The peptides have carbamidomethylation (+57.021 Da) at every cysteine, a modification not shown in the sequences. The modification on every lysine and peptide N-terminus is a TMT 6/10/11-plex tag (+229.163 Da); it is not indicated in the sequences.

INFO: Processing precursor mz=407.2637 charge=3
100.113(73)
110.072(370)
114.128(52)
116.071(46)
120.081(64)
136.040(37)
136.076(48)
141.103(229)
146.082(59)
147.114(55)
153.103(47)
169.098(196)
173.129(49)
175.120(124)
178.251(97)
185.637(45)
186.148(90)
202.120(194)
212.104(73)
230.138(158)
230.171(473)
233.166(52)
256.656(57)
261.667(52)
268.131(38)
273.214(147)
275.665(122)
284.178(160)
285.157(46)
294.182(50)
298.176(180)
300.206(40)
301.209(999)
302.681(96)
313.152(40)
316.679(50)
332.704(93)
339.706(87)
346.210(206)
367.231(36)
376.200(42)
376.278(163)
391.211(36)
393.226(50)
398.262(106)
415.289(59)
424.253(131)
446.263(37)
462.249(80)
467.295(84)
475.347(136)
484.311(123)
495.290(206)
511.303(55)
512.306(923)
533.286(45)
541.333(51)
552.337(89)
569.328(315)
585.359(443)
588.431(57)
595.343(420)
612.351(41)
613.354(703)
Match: HGAHLVK
Confidence in the match: 90%
Modified residues: only the fixed ones; Explained intensity: 18%; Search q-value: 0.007; Order not fixed by the main ion series: none
Annotation: 110.072 (imm H), 230.171 (intact tag), 316.679 (b4++), 367.231 (b1), 376.278 (y1), 424.253 (b2), 467.295 (a3), 475.347 (y2), 495.290 (b3), 588.431 (y3)

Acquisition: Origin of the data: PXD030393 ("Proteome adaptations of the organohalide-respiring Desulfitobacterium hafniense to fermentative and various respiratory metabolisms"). The analysed material came from Desulfitobacterium hafniense DCB-2. Recorded for this sample: strain: DCB-2; material: cells; extract: OFF-Gel peptide fraction; fraction: 12. Digestion enzyme: trypsin. Mass spectrometer Orbitrap Fusion Lumos, fragmentation HCD.